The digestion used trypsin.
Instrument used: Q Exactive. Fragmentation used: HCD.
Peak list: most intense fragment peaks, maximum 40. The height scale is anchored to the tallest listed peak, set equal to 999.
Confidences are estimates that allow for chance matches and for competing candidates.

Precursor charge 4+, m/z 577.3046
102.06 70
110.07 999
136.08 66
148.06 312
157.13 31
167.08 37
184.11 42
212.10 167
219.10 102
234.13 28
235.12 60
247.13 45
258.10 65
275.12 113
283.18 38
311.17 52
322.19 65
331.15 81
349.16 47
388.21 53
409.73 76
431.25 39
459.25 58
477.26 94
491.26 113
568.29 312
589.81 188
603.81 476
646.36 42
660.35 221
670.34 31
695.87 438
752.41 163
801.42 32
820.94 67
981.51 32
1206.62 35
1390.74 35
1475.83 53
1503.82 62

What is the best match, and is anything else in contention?
[TMTpro]-RDQNYPGAIAIHHPNVAE
Confidence: near certain

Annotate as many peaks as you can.
imm. E 102.06
imm. H 110.07
imm. Y 136.08
y1 148.06
internal-PN-CO 184.11
internal-PN 212.10
y2 219.10
internal-HP 235.12
internal-HH-CO 247.13
internal-HH 275.12
internal-PNV 311.17
internal-AIH 322.19
internal-HPN 349.16
internal-IHH 388.21
b4++ 409.73
internal-AIHH 459.25
b5++ 491.26
b7++ 568.29
b8++ 603.81
b9++ 660.35
b10++ 695.87
b11++ 752.41
b4-NH3 801.42
b12++ 820.94
b5 981.51
b8 1206.62
b10 1390.74
a11 1475.83
b11 1503.82

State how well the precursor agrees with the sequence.
The calculated m/z comes out at 577.3045, for an error of +0.2 ppm.

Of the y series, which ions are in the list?
y1 and y2.